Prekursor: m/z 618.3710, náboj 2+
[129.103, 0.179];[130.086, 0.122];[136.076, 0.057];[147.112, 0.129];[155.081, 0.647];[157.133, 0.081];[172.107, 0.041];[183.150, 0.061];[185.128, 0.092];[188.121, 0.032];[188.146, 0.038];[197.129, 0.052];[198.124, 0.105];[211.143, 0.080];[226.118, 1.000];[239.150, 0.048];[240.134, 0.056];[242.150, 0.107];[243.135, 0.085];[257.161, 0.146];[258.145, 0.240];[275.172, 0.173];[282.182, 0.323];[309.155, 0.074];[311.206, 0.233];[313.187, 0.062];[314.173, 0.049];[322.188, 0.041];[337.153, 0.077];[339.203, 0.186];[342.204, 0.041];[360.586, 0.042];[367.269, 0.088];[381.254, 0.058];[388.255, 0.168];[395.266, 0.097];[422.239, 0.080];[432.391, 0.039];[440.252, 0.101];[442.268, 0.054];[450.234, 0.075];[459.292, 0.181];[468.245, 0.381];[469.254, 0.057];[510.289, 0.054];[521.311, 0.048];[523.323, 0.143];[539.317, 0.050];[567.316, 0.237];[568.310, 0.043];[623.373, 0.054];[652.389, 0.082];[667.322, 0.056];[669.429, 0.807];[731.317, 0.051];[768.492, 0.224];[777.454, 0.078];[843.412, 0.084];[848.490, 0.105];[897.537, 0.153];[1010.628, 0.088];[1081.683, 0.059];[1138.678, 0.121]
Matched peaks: 147.112 is y1, 275.172 is y2, 388.255 is y3, 459.292 is y4, 669.429 is y6, 768.492 is y7, 897.537 is y8, 1010.628 is y9, 1138.678 is y11, 155.081 is b2, 226.118 is b3, 339.203 is b4, 468.245 is b5, 567.316 is b6, 777.454 is b8, 848.490 is b9, 129.103 is y1-H2O, 130.086 is y1-NH3, 257.161 is y2-H2O, 258.145 is y2-NH3, 442.268 is y4-NH3, 450.234 is b5-H2O, 198.124 is a3, 311.206 is a4, 440.252 is a5, 539.317 is a6, 157.133 is int(AL-CO), 183.150 is int(PL-CO), 185.128 is int(AL), 197.129 is int(VP), 211.143 is int(PL), 242.150 is int(LQ), 243.135 is int(LE), 282.182 is int(PLA), 313.187 is int(ALQ), 314.173 is int(ALE), 342.204 is int(LEV), 395.266 is int(PLAL), 523.323 is int(PLALQ)
Interpretation: PGALEVPLALQK
Posterior probability: 0.99
Formula: C57H98N14O16; Monoisotopic mass: 1234.7285 Da; Bonds covered: 10 of 11; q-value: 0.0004; Protein match: 6,7-dimethyl-8-ribityllumazine synthase (ribH, Q1LJV9); Protein positions: 56-67; Protein's organism: Cupriavidus metallidurans; Peptide ends: one end was not made by the enzyme; Order taken from the database: P7-L8

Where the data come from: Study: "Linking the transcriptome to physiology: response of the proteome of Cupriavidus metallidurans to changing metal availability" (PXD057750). The specimen is from Cupriavidus metallidurans CH34. Experimental condition: medium: Tris-buffered mineral salt medium with sodium gluconate. Protein digestion was performed with trypsin. The mass spectrometer used was Orbitrap Exploris 480, with HCD as the fragmentation method.